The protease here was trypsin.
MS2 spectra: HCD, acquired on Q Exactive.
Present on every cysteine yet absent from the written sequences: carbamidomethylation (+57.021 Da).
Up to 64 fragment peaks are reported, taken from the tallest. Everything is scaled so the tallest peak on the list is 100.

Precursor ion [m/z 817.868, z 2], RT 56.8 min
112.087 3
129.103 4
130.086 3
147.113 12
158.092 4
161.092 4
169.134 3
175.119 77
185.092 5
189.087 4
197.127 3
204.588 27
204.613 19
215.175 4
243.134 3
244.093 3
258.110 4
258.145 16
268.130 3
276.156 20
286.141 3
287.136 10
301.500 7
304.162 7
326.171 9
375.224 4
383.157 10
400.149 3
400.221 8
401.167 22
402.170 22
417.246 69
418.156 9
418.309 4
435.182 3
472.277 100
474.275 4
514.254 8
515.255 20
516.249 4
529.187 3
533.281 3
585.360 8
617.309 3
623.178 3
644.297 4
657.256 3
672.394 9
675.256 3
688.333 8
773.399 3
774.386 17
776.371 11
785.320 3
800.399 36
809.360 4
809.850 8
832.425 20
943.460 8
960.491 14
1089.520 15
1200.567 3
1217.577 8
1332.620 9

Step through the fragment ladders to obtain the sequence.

Neutral mass 1633.721 Da (precursor m/z 817.868, 2+).

y series, reading in from the C-terminus, initial value water plus a proton (19.018):
y1 147.113: +128.095 = K
y2 276.156: +129.043 = E
y3 375.224: +99.068 = V
y4 472.277: +97.053 = P
y5 585.360: +113.083 = L/I
y6 672.394: +87.034 = S
y7 832.425: +160.031 = C(+57.02)
y8 960.491: +128.066 = Q
y9 1089.520: +129.029 = E
y10 1217.577: +128.057 = Q
y11 1332.620: +115.043 = D
Remainder from the last y ion to MH+: 302.11 = an unassigned stretch

b-ion ladder, read starting at the N-terminus, from a single proton (1.007):
b2 189.087: +188.080 = a gap consistent with G + M, or S + T
b4 418.156: +229.069 = a gap consistent with D + N
b6 675.256: +257.100 = a gap consistent with A + W, or C(+57.02) + P, or E + Q

The complement of y 1332.620 lies 114.03 from b 189.087: N

Together the steps give (188.080 Da)NDQEQCSLPVEK, with each open stretch written as its mass. Mass does not tell L from I, so L stands for either.

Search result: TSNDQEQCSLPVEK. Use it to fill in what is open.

TS weighs 188.080, for the gap of 188.080.
The peptide's calculated mass is 1633.725 Da.

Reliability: 0.99
Fragment ions: y1-H2O 129.103 | y1-NH3 130.086 | y1 147.113 | a2 161.092 | b2 189.087 | y2-H2O 258.145 | y2 276.156 | internal PVE 326.171 | y3 375.224 | b4-H2O 400.149 | b4 418.156 | y4 472.277 | b5-NH3 529.187 | y5 585.360 | b6-H2O 657.256 | y6 672.394 | b6 675.256 | p-NH3^2 809.360 | y7 832.425 | y8-NH3 943.460 | y8 960.491 | y9 1089.520 | y10-NH3 1200.567 | y10 1217.577 | y11 1332.620